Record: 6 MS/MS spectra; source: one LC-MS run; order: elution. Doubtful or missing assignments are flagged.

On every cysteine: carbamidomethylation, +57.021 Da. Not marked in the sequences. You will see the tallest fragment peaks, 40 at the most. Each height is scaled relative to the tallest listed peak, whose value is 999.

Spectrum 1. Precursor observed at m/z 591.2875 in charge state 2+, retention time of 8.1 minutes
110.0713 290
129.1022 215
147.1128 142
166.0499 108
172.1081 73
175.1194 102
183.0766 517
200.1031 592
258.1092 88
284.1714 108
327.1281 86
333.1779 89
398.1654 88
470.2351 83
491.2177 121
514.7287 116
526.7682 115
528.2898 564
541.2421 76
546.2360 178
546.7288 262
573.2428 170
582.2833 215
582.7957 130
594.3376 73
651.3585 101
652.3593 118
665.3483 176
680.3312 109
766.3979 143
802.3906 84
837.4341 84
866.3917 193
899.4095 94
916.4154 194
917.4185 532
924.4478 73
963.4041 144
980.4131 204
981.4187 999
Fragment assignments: int(AAG) (200.1031), y6 (528.2898), b2-H2O (183.0766), H immonium (110.0713), precursor-H2O++ (582.2833), y7 (665.3483), y8 (766.3979), y12++ (526.7682), y1 (175.1194), y7++ (333.1779), b3 (258.1092), b5-H2O (398.1654), b4-H2O (327.1281), y9 (837.4341)
Plausible peptides: {"[Acetyl]-SAGSATHPAAGGR": "99%"}
Theoretical neutral mass: 1180.5585 Da | Error: +1.6 ppm | Intensity explained: 40%

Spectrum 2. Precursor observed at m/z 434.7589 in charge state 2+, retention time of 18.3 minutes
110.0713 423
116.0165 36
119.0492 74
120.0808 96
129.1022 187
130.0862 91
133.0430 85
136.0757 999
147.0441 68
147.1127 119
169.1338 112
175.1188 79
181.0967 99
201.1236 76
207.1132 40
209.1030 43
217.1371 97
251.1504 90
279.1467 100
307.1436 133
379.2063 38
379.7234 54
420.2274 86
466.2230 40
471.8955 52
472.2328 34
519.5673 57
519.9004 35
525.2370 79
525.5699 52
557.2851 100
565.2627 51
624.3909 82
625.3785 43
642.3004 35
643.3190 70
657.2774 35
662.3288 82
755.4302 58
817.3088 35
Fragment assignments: H immonium (110.0713), y1-H2O (129.1022), y1 (147.1127), a2 (217.1371), y1-NH3 (130.0862), y5 (624.3909), y6 (755.4302)
Plausible peptides: {"LMLHVQK": "80%", "MLLNLHK": "15%"}
Another sequence also explains some of the peaks.

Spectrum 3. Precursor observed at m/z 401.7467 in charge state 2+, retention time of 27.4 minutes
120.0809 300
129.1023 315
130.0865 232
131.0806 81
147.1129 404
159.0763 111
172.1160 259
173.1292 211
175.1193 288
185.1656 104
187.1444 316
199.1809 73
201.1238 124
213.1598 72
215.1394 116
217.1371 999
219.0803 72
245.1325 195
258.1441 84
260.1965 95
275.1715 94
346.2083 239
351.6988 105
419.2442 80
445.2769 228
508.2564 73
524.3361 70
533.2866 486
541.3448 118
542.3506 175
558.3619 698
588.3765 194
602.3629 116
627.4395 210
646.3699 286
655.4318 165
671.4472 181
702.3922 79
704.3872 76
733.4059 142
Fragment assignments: a2 (217.1371), y5 (558.3619), y1 (147.1129), y1-H2O (129.1023), y3 (346.2083), y1-NH3 (130.0865), y4 (445.2769), b2 (245.1325), y6 (671.4472), int(LV-CO) (185.1656), y2 (275.1715), y2-NH3 (258.1441), int(LV) (213.1598)
Plausible peptides: {"MILVAQK": "99%"}
Theoretical neutral mass: 801.4782 Da | Error: +0.7 ppm | Intensity explained: 47%
Probable co-eluting peptide: ASINMLR/2 at m/z 402.72, with b2 (159.0763), y1 (175.1193), y3 (419.2442), y4 (533.2866), y5 (646.3699), y6 (733.4059)

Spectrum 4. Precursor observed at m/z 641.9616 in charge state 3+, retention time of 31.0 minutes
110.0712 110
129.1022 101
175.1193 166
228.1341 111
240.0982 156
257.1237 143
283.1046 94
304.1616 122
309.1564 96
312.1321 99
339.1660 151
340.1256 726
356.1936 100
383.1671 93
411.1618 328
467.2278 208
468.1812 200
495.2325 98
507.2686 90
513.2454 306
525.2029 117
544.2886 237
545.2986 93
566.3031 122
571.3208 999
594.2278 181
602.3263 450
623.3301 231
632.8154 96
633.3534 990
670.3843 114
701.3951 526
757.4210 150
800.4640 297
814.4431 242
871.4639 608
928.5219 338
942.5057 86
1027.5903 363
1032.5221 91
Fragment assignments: y6-NH3 (571.3208), b5-H2O (468.1812), y1 (175.1193), b3-NH3 (240.0982), b3 (257.1237)
Plausible peptides: {"NAADNFSEPSESSGAITAR": "60%", "none of these": "40%"}
Probable co-eluting peptide: QQVQVVGLQER/2 at m/z 642.36, with y2 (304.1616), b3 (356.1936), y5 (602.3263), y6 (701.3951), y7 (800.4640), y8 (928.5219), y9 (1027.5903)

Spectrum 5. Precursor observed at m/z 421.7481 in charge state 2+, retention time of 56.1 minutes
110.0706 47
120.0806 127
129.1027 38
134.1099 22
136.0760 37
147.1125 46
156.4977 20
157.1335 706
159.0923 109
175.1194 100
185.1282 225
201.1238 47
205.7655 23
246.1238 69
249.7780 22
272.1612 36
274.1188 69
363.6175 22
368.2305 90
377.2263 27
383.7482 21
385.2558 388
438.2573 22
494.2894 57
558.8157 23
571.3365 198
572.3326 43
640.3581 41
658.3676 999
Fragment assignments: y5 (658.3676), a2 (157.1335), y3 (385.2558), b2 (185.1282), y4 (571.3365), W immonium (159.0923), y1 (175.1194), y3-NH3 (368.2305), int(SW) (274.1188), int(SW-CO) (246.1238), int(LS) (201.1238), y5-H2O (640.3581), b3 (272.1612), y6-H2O++ (377.2263)
Plausible peptides: {"ALSWPLR": "95%"}
Theoretical neutral mass: 841.4810 Da | Error: +0.7 ppm | Intensity explained: 84%

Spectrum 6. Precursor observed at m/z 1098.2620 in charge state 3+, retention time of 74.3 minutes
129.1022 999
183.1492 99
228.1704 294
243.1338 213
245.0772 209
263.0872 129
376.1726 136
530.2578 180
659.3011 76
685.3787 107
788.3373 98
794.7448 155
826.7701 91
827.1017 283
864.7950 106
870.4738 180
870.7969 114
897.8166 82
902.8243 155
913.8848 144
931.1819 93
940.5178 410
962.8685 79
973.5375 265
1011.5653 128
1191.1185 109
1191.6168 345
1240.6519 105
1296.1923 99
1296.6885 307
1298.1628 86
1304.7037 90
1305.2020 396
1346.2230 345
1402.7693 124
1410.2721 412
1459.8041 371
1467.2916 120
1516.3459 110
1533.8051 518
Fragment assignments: b2 (228.1704), y2-H2O (245.0772), y3 (376.1726), y2 (263.0872), y6 (685.3787), b25-NH3++ (1296.1923), b25++ (1304.7037)
Plausible peptides: {"VKPTLMTVRPPVPLPASSHPASTNEPIVLED": "60%", "none of these": "40%"}

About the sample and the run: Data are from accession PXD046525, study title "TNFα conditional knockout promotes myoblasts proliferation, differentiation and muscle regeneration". The origin of the sample is Mus musculus. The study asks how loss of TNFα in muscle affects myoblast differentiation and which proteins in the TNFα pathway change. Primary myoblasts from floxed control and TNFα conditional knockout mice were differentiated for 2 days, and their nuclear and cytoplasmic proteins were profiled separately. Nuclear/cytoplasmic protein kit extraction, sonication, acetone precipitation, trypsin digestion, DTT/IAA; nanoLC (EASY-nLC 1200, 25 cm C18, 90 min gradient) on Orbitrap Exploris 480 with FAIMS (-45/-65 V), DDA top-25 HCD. The peptides come from proteins digested with trypsin. Fragmentation was carried out by HCD, with Orbitrap Exploris 480 as the instrument.